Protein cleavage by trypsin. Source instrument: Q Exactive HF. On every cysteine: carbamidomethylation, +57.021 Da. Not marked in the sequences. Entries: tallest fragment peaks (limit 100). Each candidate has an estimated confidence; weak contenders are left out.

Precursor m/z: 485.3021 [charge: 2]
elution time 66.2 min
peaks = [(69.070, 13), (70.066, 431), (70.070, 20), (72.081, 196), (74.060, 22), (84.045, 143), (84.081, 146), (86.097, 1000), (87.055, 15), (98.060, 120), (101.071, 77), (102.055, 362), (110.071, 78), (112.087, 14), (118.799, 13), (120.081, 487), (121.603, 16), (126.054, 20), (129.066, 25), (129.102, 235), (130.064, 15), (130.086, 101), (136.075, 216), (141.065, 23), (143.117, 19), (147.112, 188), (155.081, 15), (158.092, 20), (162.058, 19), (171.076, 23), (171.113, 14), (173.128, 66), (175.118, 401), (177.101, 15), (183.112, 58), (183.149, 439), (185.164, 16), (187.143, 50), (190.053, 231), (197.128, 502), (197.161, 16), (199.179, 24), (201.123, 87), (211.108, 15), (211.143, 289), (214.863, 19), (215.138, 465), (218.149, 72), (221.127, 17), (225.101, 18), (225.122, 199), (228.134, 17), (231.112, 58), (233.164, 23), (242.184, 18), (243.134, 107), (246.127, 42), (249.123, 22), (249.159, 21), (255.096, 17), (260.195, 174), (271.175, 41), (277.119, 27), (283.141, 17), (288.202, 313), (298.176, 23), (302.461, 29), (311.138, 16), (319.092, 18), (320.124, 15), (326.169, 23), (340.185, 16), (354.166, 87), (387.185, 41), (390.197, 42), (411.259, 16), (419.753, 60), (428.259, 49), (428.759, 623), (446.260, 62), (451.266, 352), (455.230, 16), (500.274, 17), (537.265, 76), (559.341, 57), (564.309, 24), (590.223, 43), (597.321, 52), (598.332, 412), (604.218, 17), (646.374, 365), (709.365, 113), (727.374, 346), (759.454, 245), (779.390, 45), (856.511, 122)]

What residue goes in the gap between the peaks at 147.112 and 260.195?
The gap comes to 113.083. The residue that fits is leucine or isoleucine (L/I), residue mass 113.084.

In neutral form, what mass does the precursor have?
It comes to 968.590 Da, via (m/z − 1.00728) × 2.

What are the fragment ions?
y_1 147.112, y_2 260.195, y_4 446.260, y_5 559.341, y_6 646.374, y_7 759.454, y_8 856.511, y_8^2 428.759, b_2 211.143, b_4 411.259, y_1-H2O 129.102, y_1-NH3 130.086, y_2-H2O 242.184, y_8-H2O^2 419.753, a_2 183.149, internal PLS 298.176, internal SLGE 387.185, internal PLSLGE 597.321, immonium P 70.066, immonium E-H2O 84.045, immonium K-NH3 84.081, immonium L/I 86.097, immonium E 102.055

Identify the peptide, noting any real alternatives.
LPLSLGELK (prob. 0.99)

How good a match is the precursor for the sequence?
The error is -1.0 ppm relative to the theoretical m/z of 485.3026.

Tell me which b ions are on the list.
b2 and b4.

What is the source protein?
Leucine-rich repeat-containing protein 59 (A0A7M7QAT9), residues 99 to 107.